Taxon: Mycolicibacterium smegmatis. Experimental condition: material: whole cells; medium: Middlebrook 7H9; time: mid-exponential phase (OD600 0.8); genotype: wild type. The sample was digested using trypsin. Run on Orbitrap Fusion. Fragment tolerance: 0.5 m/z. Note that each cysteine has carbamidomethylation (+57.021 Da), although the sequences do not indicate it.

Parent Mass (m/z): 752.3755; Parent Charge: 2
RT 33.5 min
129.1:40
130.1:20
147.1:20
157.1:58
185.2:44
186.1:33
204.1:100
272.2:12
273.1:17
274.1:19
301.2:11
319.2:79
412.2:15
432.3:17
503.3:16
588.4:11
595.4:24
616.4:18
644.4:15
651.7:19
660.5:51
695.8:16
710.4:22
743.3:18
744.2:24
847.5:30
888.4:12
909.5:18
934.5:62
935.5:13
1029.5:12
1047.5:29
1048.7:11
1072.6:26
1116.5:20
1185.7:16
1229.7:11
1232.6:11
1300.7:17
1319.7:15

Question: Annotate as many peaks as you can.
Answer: y2+ = 204.1; y3+ = 319.2; y8+ = 934.5; a2+ = 157.1; y12++ = 660.5; b2+ = 185.2; y1-H2O+ = 129.1; y7+ = 847.5; y9+ = 1047.5; b10+ = 1072.6; y5+ = 595.4; y6+ = 710.4; y1+ = 147.1; parent-H2O++ = 743.3; b9+ = 909.5; b12+ = 1300.7; y4+ = 432.3; y13++ = 695.8; b11+ = 1185.7; y12+ = 1319.7; y8+ iso1 = 935.5; y9-H2O+ = 1029.5; b3+ = 272.2; a4+ or y3-H2O+ = 301.2; y11+ = 1232.6; y10++ = 588.4; y9+ iso1 = 1048.7

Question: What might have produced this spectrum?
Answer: LASGQLSHDYIDGK (99%)

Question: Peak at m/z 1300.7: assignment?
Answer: For m/z 1300.7, the assignment is b12+: the first 12 residues (LASGQLSHDYID), charge 1+.

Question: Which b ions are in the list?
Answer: b2, b3, b9, b10, b11 and b12.

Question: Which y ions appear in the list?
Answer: y1, y2, y3, y4, y5, y6, y7, y8, y9, y10, y11, y12 and y13.